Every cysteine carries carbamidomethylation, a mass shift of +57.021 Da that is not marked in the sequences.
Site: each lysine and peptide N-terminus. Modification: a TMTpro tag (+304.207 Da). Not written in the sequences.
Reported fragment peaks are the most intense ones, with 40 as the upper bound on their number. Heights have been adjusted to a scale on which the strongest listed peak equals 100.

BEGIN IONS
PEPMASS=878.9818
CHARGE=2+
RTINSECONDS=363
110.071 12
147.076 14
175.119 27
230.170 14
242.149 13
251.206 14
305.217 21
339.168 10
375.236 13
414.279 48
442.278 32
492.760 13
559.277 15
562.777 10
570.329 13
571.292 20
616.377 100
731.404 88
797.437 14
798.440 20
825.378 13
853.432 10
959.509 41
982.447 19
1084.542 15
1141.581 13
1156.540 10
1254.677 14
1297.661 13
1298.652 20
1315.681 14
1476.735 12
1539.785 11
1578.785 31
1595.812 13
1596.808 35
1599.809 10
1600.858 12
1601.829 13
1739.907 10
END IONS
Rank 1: HQLDIDDLQSIR (almost certain)
Calculated monoisotopic mass: 1755.9440 Da
Precursor error: +2.9 ppm
Intensity explained: 61%
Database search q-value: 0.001
Measured neutral mass: 1755.949 Da
Specificity: one end was not made by the enzyme
Fragment assignments: y(1) (175.119), y(3) (375.236), y(5) (616.377), y(6) (731.404), y(8) (959.509), y(11) (1315.681), b(1) (442.278), b(2) (570.329), b(4) (798.440), b(7) (1141.581), b(7)++ (571.292), b(8) (1254.677), y(11)-H2O (1297.661), y(11)-NH3 (1298.652), b(7)-NH3++ (562.777), a(1) (414.279), internal QL (242.149), imm(H) (110.071)

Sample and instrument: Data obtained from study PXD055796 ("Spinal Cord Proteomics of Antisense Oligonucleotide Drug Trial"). The sample under study is from Homo sapiens. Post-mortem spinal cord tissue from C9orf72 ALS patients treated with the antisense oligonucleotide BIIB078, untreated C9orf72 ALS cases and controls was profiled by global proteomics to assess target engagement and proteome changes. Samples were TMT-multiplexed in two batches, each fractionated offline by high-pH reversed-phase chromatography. The sample: run type: fraction series; material: spinal cord tissue; extract: high-pH reversed-phase peptide fraction; fraction: 55. The digesting enzyme was trypsin. The fragmentation method was HCD, and the measurements were made on Orbitrap Astral.